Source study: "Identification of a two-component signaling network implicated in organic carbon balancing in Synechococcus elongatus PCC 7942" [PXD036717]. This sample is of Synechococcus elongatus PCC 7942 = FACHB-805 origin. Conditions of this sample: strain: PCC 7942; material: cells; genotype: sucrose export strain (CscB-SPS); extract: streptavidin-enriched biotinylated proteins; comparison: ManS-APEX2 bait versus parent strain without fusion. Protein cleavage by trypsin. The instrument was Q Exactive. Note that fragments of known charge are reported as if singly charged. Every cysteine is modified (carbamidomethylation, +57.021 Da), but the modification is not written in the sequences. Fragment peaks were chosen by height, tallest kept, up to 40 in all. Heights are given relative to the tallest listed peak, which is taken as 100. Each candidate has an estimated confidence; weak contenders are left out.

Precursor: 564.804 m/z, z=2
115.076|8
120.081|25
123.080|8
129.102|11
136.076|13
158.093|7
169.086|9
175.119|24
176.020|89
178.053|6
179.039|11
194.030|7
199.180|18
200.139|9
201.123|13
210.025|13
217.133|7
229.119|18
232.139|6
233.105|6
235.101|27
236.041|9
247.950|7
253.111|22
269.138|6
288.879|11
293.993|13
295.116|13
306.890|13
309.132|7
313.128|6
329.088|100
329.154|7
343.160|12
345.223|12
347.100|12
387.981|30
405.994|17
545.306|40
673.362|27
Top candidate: LDNLQAELGR (confident)
Mods: none
Explained intensity: 23%
Cleavages seen: 7 of 9
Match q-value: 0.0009
Source protein: Long-chain acyl-[acyl-carrier-protein] reductase (Synpcc7942_1594, Q54765)
Location: 194-203
Species: Synechococcus elongatus
Observed mass: 1127.593 Da
Residues whose order the peaks leave open: L1-D2, A6-E7
Peak annotations: y5 = 545.306, y6 = 673.362, y1 = 175.119, b2 = 229.119, a2 = 201.123, b3 = 343.160, y3 = 345.223, y1-NH3 = 158.093, y2 = 232.139